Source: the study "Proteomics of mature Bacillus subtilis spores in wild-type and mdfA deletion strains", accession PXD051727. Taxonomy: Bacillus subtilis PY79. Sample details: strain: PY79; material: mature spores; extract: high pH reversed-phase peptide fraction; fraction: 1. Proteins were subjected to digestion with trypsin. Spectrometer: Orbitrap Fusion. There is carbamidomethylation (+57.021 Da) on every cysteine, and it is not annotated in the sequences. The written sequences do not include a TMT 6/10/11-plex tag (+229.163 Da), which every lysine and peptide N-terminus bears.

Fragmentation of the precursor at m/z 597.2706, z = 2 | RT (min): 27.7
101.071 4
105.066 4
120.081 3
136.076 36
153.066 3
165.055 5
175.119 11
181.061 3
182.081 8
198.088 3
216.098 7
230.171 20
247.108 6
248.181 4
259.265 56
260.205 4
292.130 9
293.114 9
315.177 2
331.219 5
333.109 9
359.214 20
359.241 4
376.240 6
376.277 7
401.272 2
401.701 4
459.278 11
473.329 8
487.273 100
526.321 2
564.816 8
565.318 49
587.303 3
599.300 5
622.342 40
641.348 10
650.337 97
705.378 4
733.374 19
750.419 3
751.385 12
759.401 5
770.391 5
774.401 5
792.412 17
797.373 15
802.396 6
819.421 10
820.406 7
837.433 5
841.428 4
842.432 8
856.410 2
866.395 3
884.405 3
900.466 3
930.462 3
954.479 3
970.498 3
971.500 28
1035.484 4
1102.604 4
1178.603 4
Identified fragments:
101.071,imm(Q)
136.076,imm(Y)
182.081,y1
198.088,internal SQ-H2O
216.098,internal SQ
230.171,tag ion
292.130,y2-H2O
293.114,y2-NH3
331.219,a1
359.214,b1
459.278,a2
487.273,b2
622.342,a3
650.337,b3
733.374,b4-CH4SO
797.373,b4
820.406,b5-CH4SO
856.410,a5
866.395,b5-H2O
884.405,b5
Proposed peptide: EQYM[+15.9949]SQY [99%]
Elemental formula: C49[13C]4H77N10[15N]O18S | Monoisotopic mass: 1192.5273 Da | Bond coverage: 6 of 6 | Protein: Glutamine synthetase (glnA, P12425) | Protein positions: 438-444 | Taxon: Bacillus subtilis